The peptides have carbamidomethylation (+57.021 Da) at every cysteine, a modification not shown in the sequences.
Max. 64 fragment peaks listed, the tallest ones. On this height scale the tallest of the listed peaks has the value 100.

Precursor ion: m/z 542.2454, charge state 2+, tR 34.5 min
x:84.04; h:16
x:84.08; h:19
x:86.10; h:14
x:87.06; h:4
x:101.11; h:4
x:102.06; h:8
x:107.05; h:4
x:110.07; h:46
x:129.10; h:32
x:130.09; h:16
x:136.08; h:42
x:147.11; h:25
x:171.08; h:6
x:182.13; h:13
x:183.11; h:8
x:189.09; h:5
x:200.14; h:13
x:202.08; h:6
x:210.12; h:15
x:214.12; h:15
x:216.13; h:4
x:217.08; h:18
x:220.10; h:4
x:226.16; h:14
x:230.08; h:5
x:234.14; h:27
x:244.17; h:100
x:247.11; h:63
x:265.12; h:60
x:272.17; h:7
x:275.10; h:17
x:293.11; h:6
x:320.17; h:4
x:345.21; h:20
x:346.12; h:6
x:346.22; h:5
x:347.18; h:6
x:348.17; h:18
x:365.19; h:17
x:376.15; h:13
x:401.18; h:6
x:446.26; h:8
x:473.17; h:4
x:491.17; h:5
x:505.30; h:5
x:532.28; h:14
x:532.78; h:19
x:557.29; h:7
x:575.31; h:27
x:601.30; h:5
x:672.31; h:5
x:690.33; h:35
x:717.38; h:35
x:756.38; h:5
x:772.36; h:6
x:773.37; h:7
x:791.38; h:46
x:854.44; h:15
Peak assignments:
y1 +K	147.11
y2 +P	244.17
y3 +T	345.21
y4 +T	446.26
y5 +E	575.31
y6 +D	690.33
y7 +T	791.38
b2 +EY	293.11
y1-H2O	129.10
y1-NH3	130.09
y2-H2O	226.16
y5-H2O	557.29
y6-H2O	672.31
y7-H2O	773.37
b2-H2O	275.10
b3-H2O	376.15
b4-H2O	491.17
a1	102.06
a2	265.12
internal TD-CO	189.09
internal TD	217.08
internal TDE	346.12
Imm-E-H2O	84.04
Imm-K-NH3	84.08
Imm-K	101.11
Imm-Y	136.08
Candidates: {"EYTDETTPK": "secure, 99%"}
Mods: none
Theoretical neutral mass: 1082.4768 Da
Intensity explained: 57%
Protein: Ascorbate peroxidase (THAPSDRAFT_38724, B8CFA9)
Position in protein: 198-206
Observed mass: 1082.476 Da
Residues the ladder does not order: E1-Y2

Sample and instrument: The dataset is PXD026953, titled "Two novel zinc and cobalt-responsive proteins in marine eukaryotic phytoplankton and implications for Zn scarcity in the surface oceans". Experimental condition: organism: Thalassiosira pseudonana; strain: CCMP1335; material: whole cells; treatment: zinc added (no cobalt); time: log phase; medium: EDTA-buffered trace metal seawater medium. Digest: trypsin. The peptides were measured on Q Exactive.